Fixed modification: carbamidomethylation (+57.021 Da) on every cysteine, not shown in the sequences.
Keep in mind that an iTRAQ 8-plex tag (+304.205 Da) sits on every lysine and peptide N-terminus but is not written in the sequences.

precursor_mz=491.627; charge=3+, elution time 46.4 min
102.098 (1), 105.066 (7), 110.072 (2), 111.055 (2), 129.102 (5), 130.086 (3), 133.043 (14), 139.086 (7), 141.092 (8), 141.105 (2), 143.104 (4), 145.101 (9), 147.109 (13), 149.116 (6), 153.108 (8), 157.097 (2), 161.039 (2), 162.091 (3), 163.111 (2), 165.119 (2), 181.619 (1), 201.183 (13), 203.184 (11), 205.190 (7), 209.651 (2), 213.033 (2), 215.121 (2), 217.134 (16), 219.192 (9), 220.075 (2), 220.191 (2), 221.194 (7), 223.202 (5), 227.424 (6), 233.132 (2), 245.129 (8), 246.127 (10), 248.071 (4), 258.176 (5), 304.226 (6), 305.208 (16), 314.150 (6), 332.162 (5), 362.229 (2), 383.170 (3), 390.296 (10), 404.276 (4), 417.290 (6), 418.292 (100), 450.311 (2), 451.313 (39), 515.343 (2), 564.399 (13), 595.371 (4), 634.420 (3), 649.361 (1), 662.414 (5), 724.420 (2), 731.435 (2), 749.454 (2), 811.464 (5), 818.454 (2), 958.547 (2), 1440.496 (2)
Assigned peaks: y1 451.313, y2 564.399, y3 724.420, y4 811.464, y5 958.547, b1 418.292, b2 515.343, b3 662.414, b4 749.454, b4-H2O 731.435, a1 390.296, a3 634.420, internal PF-CO 217.134, internal SC-CO 220.075, internal PF 245.129, internal SC 248.071, Imm-C(cam) 133.043, cleaved tag 305.208
Proposed peptide: LPFSCLK
Probability correct: 0.99
Modifications: only the fixed ones | Monoisotopic mass: 1471.8682 Da | Bond coverage: 6 of 6 | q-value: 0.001 | Observed mass: 1471.859 Da | Stretches of unproven order: none

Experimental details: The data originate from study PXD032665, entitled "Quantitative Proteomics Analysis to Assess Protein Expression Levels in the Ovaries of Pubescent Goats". The sample was obtained from Capra hircus. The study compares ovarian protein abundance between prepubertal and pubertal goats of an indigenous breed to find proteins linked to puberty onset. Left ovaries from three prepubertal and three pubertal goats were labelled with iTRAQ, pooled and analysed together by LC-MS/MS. Experimental condition: strain: Anhui white goat; material: ovary; itraq mix: prepubertal and pubertal ovaries. Enzyme used for proteolysis: trypsin. Spectrometer: Q Exactive HF.